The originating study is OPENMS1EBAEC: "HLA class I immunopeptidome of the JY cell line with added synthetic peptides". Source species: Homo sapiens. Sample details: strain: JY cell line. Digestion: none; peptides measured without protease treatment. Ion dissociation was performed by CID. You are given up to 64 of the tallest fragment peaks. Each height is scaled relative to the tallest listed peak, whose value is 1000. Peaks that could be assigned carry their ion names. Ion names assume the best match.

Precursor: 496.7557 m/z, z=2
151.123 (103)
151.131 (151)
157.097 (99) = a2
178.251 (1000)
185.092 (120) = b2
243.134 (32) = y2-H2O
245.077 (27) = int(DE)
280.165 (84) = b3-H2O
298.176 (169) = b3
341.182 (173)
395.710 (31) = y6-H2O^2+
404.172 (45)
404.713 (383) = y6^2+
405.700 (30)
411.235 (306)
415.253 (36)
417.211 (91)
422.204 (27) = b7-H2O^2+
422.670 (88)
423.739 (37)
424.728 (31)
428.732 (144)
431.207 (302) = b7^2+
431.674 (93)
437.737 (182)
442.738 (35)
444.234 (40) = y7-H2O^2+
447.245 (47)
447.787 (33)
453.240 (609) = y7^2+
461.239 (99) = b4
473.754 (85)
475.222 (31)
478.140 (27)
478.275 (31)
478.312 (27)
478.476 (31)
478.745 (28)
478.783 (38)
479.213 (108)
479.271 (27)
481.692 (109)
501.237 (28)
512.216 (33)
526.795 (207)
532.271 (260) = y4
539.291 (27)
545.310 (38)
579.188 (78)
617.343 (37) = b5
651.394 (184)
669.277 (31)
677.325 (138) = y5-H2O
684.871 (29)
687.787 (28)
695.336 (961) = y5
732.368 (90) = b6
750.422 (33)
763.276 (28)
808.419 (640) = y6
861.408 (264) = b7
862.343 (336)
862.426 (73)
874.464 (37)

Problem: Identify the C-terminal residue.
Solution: Leucine or isoleucine, i.e. L/I.

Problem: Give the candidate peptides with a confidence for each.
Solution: SPLYRDEL [99%]

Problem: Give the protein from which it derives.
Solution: Phospholipase DDHD1 (DDHD1, Q8NEL9), residues 495 to 502.

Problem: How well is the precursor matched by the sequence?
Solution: Calculated m/z: 496.7560; error: -0.6 ppm.

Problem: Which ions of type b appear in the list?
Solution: b2, b3, b4, b5, b6 and b7.